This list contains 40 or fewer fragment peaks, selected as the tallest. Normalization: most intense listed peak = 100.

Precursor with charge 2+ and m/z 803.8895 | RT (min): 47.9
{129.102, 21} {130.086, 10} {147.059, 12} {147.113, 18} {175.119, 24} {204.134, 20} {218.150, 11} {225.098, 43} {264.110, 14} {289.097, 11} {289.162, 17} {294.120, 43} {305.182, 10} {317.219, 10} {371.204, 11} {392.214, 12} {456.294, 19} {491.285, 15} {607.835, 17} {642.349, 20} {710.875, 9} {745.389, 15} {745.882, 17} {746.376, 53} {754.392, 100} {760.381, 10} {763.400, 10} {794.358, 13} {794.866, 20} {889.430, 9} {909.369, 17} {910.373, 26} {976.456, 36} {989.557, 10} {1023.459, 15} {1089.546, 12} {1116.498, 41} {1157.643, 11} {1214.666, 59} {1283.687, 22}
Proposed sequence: DVRW(ox)PTETDVSSAK (0.65) or none of these (0.35)
Measured neutral mass: 1605.764 Da
Labelled peaks: [(746.376, "y13^2"), (1116.498, "b9"), (129.102, "y1-H2O"), (147.113, "y1"), (491.285, "y5"), (392.214, "y4"), (218.150, "y2"), (371.204, "b3"), (305.182, "y3"), (130.086, "y1-NH3")]

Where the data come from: Species of origin: Homo sapiens. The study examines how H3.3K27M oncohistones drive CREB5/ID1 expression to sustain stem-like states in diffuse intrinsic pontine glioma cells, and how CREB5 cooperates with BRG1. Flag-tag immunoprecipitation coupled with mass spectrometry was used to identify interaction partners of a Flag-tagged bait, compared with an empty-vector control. Protein cleavage by trypsin. For these measurements the instrument was Q Exactive HF and fragmentation was done by HCD.